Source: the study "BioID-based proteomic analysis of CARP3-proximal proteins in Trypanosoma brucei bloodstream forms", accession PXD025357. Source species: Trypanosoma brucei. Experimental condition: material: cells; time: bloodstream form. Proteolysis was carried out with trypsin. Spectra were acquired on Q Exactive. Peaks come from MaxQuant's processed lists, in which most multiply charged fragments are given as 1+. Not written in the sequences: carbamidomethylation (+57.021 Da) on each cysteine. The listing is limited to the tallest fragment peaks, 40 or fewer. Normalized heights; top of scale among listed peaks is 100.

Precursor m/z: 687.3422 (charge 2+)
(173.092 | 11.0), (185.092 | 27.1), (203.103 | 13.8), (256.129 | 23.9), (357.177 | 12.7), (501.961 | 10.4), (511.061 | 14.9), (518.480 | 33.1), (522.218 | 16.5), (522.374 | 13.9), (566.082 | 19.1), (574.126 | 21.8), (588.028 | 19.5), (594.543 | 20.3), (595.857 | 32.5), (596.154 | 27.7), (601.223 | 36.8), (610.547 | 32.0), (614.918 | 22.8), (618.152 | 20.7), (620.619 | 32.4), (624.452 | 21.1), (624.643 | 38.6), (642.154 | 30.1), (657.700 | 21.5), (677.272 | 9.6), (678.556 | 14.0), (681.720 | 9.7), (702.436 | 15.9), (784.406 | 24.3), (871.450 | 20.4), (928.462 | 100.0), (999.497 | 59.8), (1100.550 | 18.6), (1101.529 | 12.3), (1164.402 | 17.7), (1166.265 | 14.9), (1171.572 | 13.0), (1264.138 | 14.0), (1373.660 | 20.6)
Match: TTATAGSSSGAGLHR
Match confidence: 90%
Competing matches: n/a
Modifications: none
Monoisotopic mass: 1372.6695 Da
Precursor mass error: +0.2 ppm
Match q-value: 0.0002
Neutral mass: 1372.670 Da
Stretches of unproven order: S8-R15
Peak identities:
b2-H2O+	185.092
b2+	203.103
b3-H2O+	256.129
b4-H2O+	357.177
y8+	784.406
y9+	871.450
y10+	928.462
y11+	999.497
y12+	1100.550
y13+	1171.572